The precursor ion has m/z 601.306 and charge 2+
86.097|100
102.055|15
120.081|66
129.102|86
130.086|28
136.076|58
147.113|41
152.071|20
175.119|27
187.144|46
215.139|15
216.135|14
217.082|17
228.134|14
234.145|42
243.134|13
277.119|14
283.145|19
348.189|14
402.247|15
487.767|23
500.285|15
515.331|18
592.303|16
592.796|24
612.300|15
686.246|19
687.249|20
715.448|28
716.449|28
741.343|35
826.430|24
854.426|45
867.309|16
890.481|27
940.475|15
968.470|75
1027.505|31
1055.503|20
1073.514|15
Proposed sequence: unassigned

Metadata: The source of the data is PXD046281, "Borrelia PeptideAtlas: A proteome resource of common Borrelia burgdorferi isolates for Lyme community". organism=Borreliella burgdorferi. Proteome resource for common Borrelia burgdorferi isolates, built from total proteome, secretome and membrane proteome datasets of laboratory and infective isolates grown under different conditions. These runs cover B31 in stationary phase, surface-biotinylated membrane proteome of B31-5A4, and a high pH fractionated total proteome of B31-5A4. Sample details: run type: fraction series; strain: B31-5A4; extract: total proteome, high pH reversed-phase fractionation; fraction: fraction 9.